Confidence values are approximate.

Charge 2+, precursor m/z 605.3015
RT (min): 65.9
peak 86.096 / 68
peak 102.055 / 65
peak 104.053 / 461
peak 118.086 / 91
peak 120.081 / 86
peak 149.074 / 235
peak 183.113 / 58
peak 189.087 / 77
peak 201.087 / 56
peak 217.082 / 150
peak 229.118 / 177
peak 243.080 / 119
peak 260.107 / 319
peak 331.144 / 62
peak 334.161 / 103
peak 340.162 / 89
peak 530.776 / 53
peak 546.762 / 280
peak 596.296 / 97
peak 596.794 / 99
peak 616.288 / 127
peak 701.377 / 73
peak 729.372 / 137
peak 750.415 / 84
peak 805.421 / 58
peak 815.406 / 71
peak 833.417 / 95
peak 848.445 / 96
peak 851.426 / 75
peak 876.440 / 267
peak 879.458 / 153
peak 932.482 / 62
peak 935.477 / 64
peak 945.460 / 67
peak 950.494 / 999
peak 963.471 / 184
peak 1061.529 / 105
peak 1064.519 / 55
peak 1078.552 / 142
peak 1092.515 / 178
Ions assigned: 86.096: immonium L/I, 102.055: immonium E, 104.053: immonium M, 118.086: y1, 120.081: immonium F, 189.087: int SE-CO, 201.087: int AE, 217.082: int SE, 229.118: y2-H2O, 243.080: b2-NH3, 260.107: b2, 331.144: b3, 334.161: y3, 530.776: y9-H2O++, 546.762: b9++, 596.296: parent-H2O++, 596.794: parent-H2O++ isotope, 616.288: b5, 701.377: a6, 729.372: b6, 750.415: y6, 848.445: a7, 876.440: b7, 879.458: y7, 932.482: y8-H2O, 935.477: a8, 945.460: b8-H2O, 950.494: y8, 963.471: b8, 1061.529: y9-NH3, 1064.519: a9, 1078.552: y9, 1092.515: b9
Putative peptide: MQAERIFSEV - 0.99
Modifications: none | Formula: C52H84N14O17S | Monoisotopic mass: 1208.5860 Da | Precursor error: +2.1 ppm | Observed mass: 1208.588 Da | Residues the ladder does not order: none

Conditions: The sample derives from Homo sapiens. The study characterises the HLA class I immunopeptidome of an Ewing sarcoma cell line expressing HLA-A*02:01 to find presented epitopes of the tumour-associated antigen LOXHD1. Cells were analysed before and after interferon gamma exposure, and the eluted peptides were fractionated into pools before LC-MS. Conditions of this sample: run type: fraction series; strain: SK-N-MC expressing HLA-A*02:01; material: cells; health: Ewing sarcoma; treatment: interferon gamma; dose: 100 IU/mL; time: 24 h; extract: HLA class I peptides (bb7.2 immunoprecipitation); fraction: 3. No protease was used to prepare these peptides. Fragmentation by HCD; spectra measured on Orbitrap Fusion.